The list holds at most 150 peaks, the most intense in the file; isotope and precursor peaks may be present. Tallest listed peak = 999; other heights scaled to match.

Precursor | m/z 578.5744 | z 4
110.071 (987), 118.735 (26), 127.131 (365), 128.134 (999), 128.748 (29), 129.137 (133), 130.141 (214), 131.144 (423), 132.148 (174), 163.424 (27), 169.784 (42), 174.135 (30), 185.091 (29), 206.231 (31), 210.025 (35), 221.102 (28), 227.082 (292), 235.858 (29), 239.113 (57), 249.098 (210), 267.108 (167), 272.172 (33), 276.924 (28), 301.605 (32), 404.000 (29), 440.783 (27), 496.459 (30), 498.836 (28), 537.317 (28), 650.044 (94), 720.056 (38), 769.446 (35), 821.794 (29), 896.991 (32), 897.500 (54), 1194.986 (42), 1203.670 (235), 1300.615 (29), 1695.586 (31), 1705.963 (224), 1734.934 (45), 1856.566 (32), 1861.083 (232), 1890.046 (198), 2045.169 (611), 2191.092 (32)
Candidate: [Acetyl]-SHPSPAGK[TMTpro]PSNSK[TMTpro]NPR [strong]
Chemical formula: C87[13C]14H165N27[15N]4O30 | Precursor error: -0.2 ppm | Backbone bonds with an ion: 5 of 15 | Precursor neutral mass: 2310.268 Da | Order not fixed by the main ion series: S1-H2, P5-K8, P9-N14, P15-R16
Identified fragments: 128.134 (tag reporter); 110.071 (immonium H); 2045.169 (y(14)); 131.144 (tag reporter); 127.131 (tag reporter); 1203.670 (y(8)); 1861.083 (y(12)); 130.141 (tag reporter); 249.098 (b(2)-H2O); 132.148 (tag reporter); 267.108 (b(2)); 129.137 (tag reporter); 650.044 (y(13)^3); 239.113 (a(2)); 272.172 (y(2)); 185.091 (int. PS)

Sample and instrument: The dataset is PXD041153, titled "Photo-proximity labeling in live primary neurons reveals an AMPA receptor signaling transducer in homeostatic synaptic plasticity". Sample origin: Rattus norvegicus. Recorded for this sample: material: primary neurons. Digestion protease: trypsin. Measurements were performed with Orbitrap Exploris 480 as the instrument. Multiply charged fragments may be listed at their singly charged m/z, since the data were charge-deconvoluted.